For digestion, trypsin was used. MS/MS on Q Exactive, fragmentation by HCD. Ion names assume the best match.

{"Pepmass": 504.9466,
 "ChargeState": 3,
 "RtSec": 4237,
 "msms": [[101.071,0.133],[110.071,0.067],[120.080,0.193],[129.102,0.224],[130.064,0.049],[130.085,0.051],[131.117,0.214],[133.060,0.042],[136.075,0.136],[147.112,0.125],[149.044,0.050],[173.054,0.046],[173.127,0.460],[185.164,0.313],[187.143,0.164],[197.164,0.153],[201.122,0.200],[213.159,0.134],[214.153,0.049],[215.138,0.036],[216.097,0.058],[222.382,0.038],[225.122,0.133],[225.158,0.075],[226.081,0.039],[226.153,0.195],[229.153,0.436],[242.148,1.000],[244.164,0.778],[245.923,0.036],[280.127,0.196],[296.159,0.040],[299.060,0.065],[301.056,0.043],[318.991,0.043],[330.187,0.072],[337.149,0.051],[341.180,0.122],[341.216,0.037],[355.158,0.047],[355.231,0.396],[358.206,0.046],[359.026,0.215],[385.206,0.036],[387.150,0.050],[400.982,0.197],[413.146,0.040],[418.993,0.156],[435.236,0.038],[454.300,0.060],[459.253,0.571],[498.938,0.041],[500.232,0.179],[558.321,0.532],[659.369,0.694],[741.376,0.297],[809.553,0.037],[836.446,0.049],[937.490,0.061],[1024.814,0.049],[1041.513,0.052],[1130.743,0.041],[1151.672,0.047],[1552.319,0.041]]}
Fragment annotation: imm(Q) at 101.071 | y(1)-18 at 129.102 | y(1)-17 at 130.085 | y(1) at 147.112 | internal-GD at 173.054 | internal-TV-28 at 173.127 | internal-IV-28 at 185.164 | internal-LT-28 at 187.143 | internal-TV at 201.122 | internal-IV at 213.159 | a(2) at 214.153 | internal-LT at 215.138 | internal-TN at 216.097 | b(2)-17 at 225.122 | y(2)-18 at 226.153 | b(2) at 242.148 | y(2) at 244.164 | y(6)^2 at 330.187 | y(3)-17 at 341.180 | internal-QIV at 341.216 | b(3) at 355.231 | y(3) at 358.206 | internal-IVGD at 385.206 | internal-VGDD at 387.150 | y(8)-18^2 at 435.236 | b(4) at 454.300 | y(4) at 459.253 | p-18^3 at 498.938 | y(5) at 558.321 | y(6) at 659.369 | b(7) at 741.376 | b(8)-18 at 836.446 | b(9)-18 at 937.490 | y(10)-18 at 1041.513
Best hit: IQIVGDDLTVTNPK (almost certain)
PTMs: none
Calculated mass: 1511.8195 Da
Explained intensity: 71%
Cleavages seen: 10 of 13
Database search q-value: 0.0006
Observed mass: 1511.818 Da
Termini: one end was not made by the enzyme
Order not shown by the fragments: I1-Q2, G5-D7